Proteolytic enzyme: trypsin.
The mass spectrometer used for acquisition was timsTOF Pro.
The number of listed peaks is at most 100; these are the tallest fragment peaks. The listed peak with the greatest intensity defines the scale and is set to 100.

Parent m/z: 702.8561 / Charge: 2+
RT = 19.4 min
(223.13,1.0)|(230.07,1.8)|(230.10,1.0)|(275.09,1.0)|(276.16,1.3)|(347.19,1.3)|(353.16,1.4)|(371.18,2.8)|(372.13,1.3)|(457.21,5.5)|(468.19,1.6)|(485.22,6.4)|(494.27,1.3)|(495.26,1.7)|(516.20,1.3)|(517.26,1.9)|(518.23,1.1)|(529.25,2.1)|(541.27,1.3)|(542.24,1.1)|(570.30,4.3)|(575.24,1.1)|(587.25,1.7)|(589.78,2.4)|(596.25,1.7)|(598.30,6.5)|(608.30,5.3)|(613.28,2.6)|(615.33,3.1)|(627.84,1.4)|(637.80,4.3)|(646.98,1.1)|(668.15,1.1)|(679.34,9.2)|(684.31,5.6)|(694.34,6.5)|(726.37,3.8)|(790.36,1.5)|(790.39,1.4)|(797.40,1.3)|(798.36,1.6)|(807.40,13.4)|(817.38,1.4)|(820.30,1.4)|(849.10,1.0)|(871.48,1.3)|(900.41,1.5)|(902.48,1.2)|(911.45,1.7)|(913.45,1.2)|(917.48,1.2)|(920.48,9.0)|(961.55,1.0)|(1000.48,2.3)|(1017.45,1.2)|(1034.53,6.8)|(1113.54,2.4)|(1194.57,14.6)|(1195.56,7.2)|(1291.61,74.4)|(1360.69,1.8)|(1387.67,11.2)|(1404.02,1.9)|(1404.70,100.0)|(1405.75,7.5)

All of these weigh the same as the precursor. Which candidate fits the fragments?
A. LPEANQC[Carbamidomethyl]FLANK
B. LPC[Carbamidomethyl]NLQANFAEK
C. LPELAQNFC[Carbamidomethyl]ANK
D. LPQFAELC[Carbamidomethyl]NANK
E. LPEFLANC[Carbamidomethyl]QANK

B
Totals of matched b and y ions: 2 for A, 16 for B, 2 for C, 2 for D and 2 for E.

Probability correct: 99%
Annotation:
y2 276.16
y3 347.19
b3-H2O 353.16
b3 371.18
internal-PC[Carbamidomethyl]N 372.13
b4-NH3 468.19
b4 485.22
y4 494.27
b5 598.30
y5 608.30
internal-PC[Carbamidomethyl]NLQ 613.28
y11-NH3++ 637.80
y6 679.34
prec-NH3++ 694.34
b6 726.37
y7-NH3 790.36
b7 797.40
y7 807.40
y8-H2O 902.48
b8 911.45
y8 920.48
y9 1034.53
y10 1194.57
y11 1291.61
prec 1404.70